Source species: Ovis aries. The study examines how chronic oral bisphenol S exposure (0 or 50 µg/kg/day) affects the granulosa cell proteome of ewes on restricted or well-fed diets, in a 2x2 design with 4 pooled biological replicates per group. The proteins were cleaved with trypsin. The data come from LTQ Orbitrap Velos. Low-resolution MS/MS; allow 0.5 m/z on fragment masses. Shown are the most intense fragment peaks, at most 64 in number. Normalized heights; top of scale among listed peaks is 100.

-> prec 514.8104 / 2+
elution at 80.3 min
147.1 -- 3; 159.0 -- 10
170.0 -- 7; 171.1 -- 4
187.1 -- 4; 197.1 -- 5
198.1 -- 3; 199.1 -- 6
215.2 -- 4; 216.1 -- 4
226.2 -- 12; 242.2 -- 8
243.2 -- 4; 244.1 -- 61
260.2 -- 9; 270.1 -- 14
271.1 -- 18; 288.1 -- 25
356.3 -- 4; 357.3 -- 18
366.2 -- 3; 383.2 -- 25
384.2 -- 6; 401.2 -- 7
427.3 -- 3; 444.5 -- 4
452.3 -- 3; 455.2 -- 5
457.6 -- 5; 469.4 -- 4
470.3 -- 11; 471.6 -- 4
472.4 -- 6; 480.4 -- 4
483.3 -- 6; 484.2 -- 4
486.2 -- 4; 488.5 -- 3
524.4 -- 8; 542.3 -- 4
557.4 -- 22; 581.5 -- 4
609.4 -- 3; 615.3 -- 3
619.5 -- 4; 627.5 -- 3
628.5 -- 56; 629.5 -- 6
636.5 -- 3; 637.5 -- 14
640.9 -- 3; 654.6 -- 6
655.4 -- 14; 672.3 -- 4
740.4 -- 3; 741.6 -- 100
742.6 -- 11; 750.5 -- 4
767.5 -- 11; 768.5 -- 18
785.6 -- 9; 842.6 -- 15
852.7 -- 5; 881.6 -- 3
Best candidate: WTIASLIPK (firm, 99%)
Mods: none | Theoretical neutral mass: 1027.6066 Da | Precursor error: -0.4 ppm | Observed mass: 1027.606 Da
Annotation:
147.1 -- 3 "y1"; 159.0 -- 10 "none"
170.0 -- 7 "none"; 171.1 -- 4 "none"
187.1 -- 4 "none"; 197.1 -- 5 "none"
198.1 -- 3 "none"; 199.1 -- 6 "none"
215.2 -- 4 "none"; 216.1 -- 4 "none"
226.2 -- 12 "y2-H2O"; 242.2 -- 8 "none"
243.2 -- 4 "none"; 244.1 -- 61 "y2"
260.2 -- 9 "a2"; 270.1 -- 14 "b2-H2O"
271.1 -- 18 "b2-NH3"; 288.1 -- 25 "b2"
356.3 -- 4 "none"; 357.3 -- 18 "y3"
366.2 -- 3 "none"; 383.2 -- 25 "b3-H2O"
384.2 -- 6 "b3-H2O M+1"; 401.2 -- 7 "b3"
427.3 -- 3 "none"; 444.5 -- 4 "none"
452.3 -- 3 "y4-H2O"; 455.2 -- 5 "none"
457.6 -- 5 "none"; 469.4 -- 4 "none"
470.3 -- 11 "y4"; 471.6 -- 4 "none"
472.4 -- 6 "b4"; 480.4 -- 4 "none"
483.3 -- 6 "none"; 484.2 -- 4 "none"
486.2 -- 4 "none"; 488.5 -- 3 "none"
524.4 -- 8 "none"; 542.3 -- 4 "none"
557.4 -- 22 "y5"; 581.5 -- 4 "none"
609.4 -- 3 "none"; 615.3 -- 3 "none"
619.5 -- 4 "none"; 627.5 -- 3 "none"
628.5 -- 56 "y6"; 629.5 -- 6 "y6 M+1"
636.5 -- 3 "none"; 637.5 -- 14 "none"
640.9 -- 3 "none"; 654.6 -- 6 "none"
655.4 -- 14 "none"; 672.3 -- 4 "none"
740.4 -- 3 "none"; 741.6 -- 100 "y7"
742.6 -- 11 "y7 M+1"; 750.5 -- 4 "none"
767.5 -- 11 "b7-H2O"; 768.5 -- 18 "none"
785.6 -- 9 "b7"; 842.6 -- 15 "y8"
852.7 -- 5 "none"; 881.6 -- 3 "none"